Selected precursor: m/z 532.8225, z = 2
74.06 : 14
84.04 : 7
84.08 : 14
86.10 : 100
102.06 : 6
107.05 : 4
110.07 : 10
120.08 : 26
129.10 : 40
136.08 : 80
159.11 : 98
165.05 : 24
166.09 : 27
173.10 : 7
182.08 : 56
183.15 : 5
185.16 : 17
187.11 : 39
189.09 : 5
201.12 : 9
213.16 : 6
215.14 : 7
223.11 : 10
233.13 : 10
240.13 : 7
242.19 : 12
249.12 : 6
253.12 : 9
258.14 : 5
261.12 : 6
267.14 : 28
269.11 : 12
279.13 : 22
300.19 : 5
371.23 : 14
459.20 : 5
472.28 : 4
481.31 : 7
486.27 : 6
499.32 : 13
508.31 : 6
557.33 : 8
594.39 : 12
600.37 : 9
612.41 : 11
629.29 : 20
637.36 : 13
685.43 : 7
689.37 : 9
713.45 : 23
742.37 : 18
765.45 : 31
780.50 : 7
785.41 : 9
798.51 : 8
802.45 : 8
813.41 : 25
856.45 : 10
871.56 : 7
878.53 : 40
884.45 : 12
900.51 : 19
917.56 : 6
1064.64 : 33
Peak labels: 166.09 -> y(1) +F, 267.14 -> y(2) +T, 508.31 -> y(4) +KI, 637.36 -> y(5) +E, 765.45 -> y(6) +K, 878.53 -> y(7) +L, 187.11 -> b(2) +SV, 300.19 -> b(3) +L, 557.33 -> b(5) +KE, 685.43 -> b(6) +K, 798.51 -> b(7) +I, 249.12 -> y(2)-H2O, 780.50 -> b(7)-H2O, 159.11 -> a(2), 371.23 -> internal LKE, 472.28 -> internal EKIT, 499.32 -> internal LKEK, 74.06 -> Imm-T, 84.04 -> Imm-E-H2O, 84.08 -> Imm-K-NH3, 86.10 -> Imm-L/I, 102.06 -> Imm-E, 120.08 -> Imm-F
Top hit: SVLKEKITF, very strong
Theoretical neutral mass: 1063.6277 Da
Mass error: +2.5 ppm
Share of listed intensity explained: 46%
Bonds covered: 7 of 8
Source protein: 5'-3' exoribonuclease 1 (XRN1, Q8IZH2)
Residues: 263-271
Organism: Homo sapiens

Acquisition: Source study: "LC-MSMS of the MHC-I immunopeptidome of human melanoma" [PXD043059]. Sample: Homo sapiens. The sample: extract: MHC class I immunoprecipitated peptides. The workflow contained no protease digestion step. Spectra from orbitrap.